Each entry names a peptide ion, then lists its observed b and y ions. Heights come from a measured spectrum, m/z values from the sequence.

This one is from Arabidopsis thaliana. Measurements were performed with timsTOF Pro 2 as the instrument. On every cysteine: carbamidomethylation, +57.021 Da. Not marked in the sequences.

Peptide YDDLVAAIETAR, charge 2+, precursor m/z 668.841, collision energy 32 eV
peak 394.1245 / 0.89 b3
peak 507.2086 / 0.64 b4
peak 589.3304 / 0.41 y5
peak 660.3675 / 0.85 y6
peak 731.4046 / 1.00 y7
peak 830.4730 / 0.69 y8
peak 943.5571 / 0.54 y9
peak 1058.5841 / 0.45 y10

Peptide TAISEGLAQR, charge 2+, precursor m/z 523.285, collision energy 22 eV
peak 373.2082 / 0.25 b4
peak 544.3202 / 0.41 y5
peak 672.3563 / 0.46 b7
peak 673.3628 / 0.52 y6
peak 760.3948 / 1.00 y7
peak 873.4789 / 0.40 y8
peak 944.5160 / 0.17 y9

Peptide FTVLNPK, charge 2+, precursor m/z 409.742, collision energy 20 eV
peak 244.1656 / 0.38 y2
peak 358.2085 / 0.36 y3
peak 471.2926 / 0.53 y4
peak 570.3610 / 1.00 y5
peak 671.4086 / 0.89 y6

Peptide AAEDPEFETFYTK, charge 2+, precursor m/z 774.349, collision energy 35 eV
peak 248.1605 / 1.00 y2
peak 387.1510 / 0.66 b4
peak 411.2238 / 0.64 y3
peak 484.2038 / 0.52 b5
peak 558.2922 / 0.38 y4
peak 613.2464 / 0.14 b6
peak 659.3399 / 0.40 y5
peak 788.3825 / 0.74 y6
peak 889.3574 / 0.62 b8
peak 935.4509 / 0.12 y7
peak 1064.4935 / 0.26 y8
peak 1161.5463 / 0.39 y9
peak 1276.5732 / 0.67 y10
peak 1405.6158 / 0.54 y11

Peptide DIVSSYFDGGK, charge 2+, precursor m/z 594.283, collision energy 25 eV
peak 229.1183 / 0.75 b2
peak 328.1867 / 0.40 b3
peak 415.2187 / 0.44 b4
peak 523.2511 / 0.55 y5
peak 686.3144 / 0.41 y6
peak 773.3464 / 0.47 y7
peak 860.3785 / 1.00 y8
peak 959.4469 / 0.44 y9

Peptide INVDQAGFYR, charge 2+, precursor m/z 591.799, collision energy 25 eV
peak 228.1343 / 1.00 b2
peak 485.2507 / 0.54 y3
peak 542.2722 / 0.31 y4
peak 741.3679 / 0.26 y6
peak 856.3948 / 0.81 y7
peak 955.4632 / 0.79 y8
peak 1069.5061 / 0.32 y9

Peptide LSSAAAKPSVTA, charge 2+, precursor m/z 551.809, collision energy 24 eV
peak 288.1554 / 0.49 b3
peak 359.1925 / 0.42 b4
peak 430.2296 / 0.39 b5
peak 474.2558 / 0.78 y5
peak 501.2667 / 0.80 b6
peak 602.3508 / 0.30 y6
peak 629.3617 / 0.35 b7
peak 673.3879 / 1.00 y7
peak 726.4145 / 0.03 b8
peak 744.4250 / 1.00 y8
peak 813.4465 / 0.11 b9
peak 815.4622 / 0.46 y9
peak 902.4942 / 0.26 y10
peak 912.5149 / 0.49 b10
peak 989.5262 / 0.34 y11
peak 1013.5626 / 0.52 b11

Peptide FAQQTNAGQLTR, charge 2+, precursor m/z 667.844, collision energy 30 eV
peak 576.2776 / 0.36 b5
peak 645.3679 / 0.67 y6
peak 759.4108 / 0.27 y7
peak 761.3577 / 0.71 b7
peak 818.3792 / 1.00 b8
peak 860.4584 / 0.72 y8
peak 988.5170 / 0.41 y9

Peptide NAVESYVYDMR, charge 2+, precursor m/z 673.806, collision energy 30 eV
peak 414.1983 / 0.68 b4
peak 421.1864 / 0.46 y3
peak 584.2497 / 0.57 y4
peak 683.3181 / 0.87 y5
peak 846.3815 / 0.58 y6
peak 926.4254 / 0.38 b8
peak 933.4135 / 0.51 y7
peak 1062.4561 / 1.00 y8
peak 1232.5616 / 0.29 y10

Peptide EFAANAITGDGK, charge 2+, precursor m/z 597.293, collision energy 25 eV
peak 204.1343 / 0.38 y2
peak 277.1183 / 0.49 b2
peak 348.1554 / 0.24 b3
peak 376.1827 / 0.29 y4
peak 477.2303 / 1.00 y5
peak 533.2354 / 0.26 b5
peak 590.3144 / 0.37 y6
peak 604.2725 / 0.29 b6
peak 661.3516 / 0.64 y7
peak 717.3566 / 0.34 b7
peak 775.3945 / 0.24 y8
peak 846.4316 / 0.36 y9
peak 917.4687 / 0.81 y10
peak 1064.5371 / 0.17 y11